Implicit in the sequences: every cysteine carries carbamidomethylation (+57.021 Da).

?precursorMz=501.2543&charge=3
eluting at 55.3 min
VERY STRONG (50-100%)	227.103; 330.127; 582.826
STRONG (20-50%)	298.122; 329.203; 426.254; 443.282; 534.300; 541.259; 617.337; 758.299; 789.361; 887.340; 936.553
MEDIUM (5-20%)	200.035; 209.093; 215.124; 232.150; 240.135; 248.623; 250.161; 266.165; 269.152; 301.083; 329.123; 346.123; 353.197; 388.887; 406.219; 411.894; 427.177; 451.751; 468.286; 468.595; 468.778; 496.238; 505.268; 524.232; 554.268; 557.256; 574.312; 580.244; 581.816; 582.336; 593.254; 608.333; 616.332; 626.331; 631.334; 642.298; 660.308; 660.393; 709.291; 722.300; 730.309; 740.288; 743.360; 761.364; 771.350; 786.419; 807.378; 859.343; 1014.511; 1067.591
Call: GIS(+79.97)PMNR(+6.02)PPLSDK(+4.03) (very high)
Mods: phosphorylation on S3, a heavy SILAC label on R7 and a SILAC label on K13
Chemical formula: C54[13C]6H99[2H]4N18O22PS
Monoisotopic mass: 1500.7405 Da
Cleavages seen: 6 of 12
Source protein: UAP56-interacting factor (FYTTD1, Q96QD9)
Neutral mass: 1500.741 Da
Order taken from the database: G1-S3, N6-R7, P8-L10, D12-K13
Marked peaks: 582.826 -> y(10)++; 617.337 -> y(11)-H3PO4++; 936.553 -> y(8); 534.300 -> y(9)++; 468.778 -> y(8)++; 240.135 -> b(3)-H3PO4; 388.887 -> y(10)+++; 660.393 -> y(6); 353.197 -> y(3); 266.165 -> y(2); 574.312 -> y(10)-NH3++; 505.268 -> int PMNR(+6.02); 468.595 -> parent-H3PO4+++; 1067.591 -> y(9)

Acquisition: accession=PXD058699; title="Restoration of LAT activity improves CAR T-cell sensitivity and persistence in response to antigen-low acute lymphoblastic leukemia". This one is from Homo sapiens. The sample: strain: Jurkat (CD22BBz CAR clone) co-incubated with NALM6; material: cells; time: 15 min co-incubation; extract: phosphopeptides (TiO2 and Fe-NTA enrichment); fraction: high pH fraction 5. The protease used was trypsin. Tandem mass spectra were obtained on Q Exactive HF-X by means of HCD fragmentation.